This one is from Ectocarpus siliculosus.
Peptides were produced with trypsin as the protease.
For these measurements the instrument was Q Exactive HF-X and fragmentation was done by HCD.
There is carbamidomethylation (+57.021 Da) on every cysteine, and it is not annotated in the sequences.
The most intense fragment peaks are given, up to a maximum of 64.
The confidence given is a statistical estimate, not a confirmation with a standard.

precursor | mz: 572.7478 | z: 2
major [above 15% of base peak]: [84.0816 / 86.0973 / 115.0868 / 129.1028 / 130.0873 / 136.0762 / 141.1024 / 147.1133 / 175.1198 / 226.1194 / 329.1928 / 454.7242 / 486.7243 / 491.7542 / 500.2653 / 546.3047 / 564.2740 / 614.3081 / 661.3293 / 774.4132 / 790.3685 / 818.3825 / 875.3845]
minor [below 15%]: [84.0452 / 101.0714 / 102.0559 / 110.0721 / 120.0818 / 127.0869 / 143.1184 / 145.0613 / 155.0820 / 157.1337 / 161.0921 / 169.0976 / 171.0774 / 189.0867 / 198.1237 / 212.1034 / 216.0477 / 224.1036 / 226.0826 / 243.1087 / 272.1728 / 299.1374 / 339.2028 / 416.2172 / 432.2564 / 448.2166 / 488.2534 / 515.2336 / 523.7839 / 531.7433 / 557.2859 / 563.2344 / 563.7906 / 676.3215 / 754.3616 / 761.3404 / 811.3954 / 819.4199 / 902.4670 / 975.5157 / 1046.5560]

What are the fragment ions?
a2	145.0613
y1	175.1198
int. GPG	212.1034
y2	272.1728
y3	329.1928
y10-CH4SO^2	454.7242
y10^2	486.7243
y11^2	515.2336
y5	557.2859
y6	614.3081
y8-CH4SO	754.3616
y7	761.3404
y9	875.3845

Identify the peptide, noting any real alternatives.
- DGPGGM(ox)GPMGPR (very high, 99%)

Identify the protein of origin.
RRM domain-containing protein (Esi_0012_0180, D8LDM1), residues 431 to 442.

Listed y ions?
y1, y2, y3, y5, y6, y7, y9, y10 and y11.